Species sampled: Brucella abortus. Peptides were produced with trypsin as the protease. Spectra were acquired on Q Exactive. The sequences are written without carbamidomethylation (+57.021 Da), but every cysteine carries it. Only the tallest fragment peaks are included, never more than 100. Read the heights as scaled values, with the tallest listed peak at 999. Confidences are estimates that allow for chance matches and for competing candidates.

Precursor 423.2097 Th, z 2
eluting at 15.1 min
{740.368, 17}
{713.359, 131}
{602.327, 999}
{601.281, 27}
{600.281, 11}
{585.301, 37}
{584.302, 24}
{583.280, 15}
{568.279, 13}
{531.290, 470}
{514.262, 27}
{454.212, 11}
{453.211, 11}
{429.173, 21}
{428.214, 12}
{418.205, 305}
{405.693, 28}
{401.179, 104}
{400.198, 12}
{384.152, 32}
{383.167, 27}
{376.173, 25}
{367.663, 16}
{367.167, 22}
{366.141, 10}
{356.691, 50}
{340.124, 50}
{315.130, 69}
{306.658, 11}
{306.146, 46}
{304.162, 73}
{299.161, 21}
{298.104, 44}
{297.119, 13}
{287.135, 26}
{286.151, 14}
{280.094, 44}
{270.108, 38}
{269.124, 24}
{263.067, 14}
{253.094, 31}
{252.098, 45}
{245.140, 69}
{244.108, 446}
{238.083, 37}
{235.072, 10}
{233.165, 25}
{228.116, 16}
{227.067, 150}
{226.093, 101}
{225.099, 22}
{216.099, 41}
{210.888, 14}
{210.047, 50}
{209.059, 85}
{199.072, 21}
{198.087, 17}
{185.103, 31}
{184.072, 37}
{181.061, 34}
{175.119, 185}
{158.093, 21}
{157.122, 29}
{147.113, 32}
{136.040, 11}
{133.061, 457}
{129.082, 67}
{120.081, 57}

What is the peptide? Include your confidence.
#1 DQALNER | 0.99

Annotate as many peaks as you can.
y1 at 175.119; y2 at 304.162; y3 at 418.205; y4 at 531.290; y5 at 602.327; b3 at 315.130; b4 at 428.214; y1-NH3 at 158.093; y2-H2O at 286.151; y3-H2O at 400.198; y3-NH3 at 401.179; y4-NH3 at 514.262; y5-NH3 at 585.301; y6-NH3 at 713.359; y6-H2O++ at 356.691; b2-NH3 at 227.067; b3-H2O at 297.119; b3-NH3 at 298.104; a2 at 216.099; a3 at 287.135